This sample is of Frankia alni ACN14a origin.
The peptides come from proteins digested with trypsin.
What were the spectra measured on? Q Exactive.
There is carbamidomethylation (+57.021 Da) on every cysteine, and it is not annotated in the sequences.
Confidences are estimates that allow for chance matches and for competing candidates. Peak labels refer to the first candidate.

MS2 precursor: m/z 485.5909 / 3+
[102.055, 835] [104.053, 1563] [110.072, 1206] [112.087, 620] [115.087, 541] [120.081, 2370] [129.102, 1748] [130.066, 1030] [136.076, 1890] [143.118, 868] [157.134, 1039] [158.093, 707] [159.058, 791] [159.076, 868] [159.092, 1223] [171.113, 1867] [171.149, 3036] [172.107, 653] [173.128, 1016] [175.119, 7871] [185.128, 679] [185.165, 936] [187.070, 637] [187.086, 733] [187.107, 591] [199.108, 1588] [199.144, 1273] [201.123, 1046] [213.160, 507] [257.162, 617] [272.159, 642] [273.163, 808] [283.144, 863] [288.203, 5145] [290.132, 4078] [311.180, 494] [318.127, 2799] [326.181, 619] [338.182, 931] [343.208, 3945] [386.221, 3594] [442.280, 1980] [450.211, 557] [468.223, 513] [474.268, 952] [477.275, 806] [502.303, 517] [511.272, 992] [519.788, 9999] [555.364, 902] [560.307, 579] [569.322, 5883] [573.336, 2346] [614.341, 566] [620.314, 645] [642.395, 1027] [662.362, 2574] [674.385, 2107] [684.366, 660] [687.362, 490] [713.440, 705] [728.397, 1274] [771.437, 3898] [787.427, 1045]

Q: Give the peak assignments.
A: 175.119 [y1], 502.303 [y4], 728.397 [y6], 519.788 [y9++], 569.322 [y10++], 662.362 [y11++], 318.127 [b2], 158.093 [y1-NH3], 511.272 [y9-NH3++], 290.132 [a2], 311.180 [int(PGR)], 102.055 [imm(E)], 104.053 [imm(M)], 112.087 [imm(R-NH3)], 159.092 [imm(W)]

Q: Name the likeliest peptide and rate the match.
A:
1. MWVPGRPEVVER (almost certain, 99%)
Looks chimeric with: VVPTVADIR/2 at m/z 485.29, with 199.144 [b2], 288.203 [y2], 474.268 [y4], 573.336 [y5], 674.385 [y6], 771.437 [y7]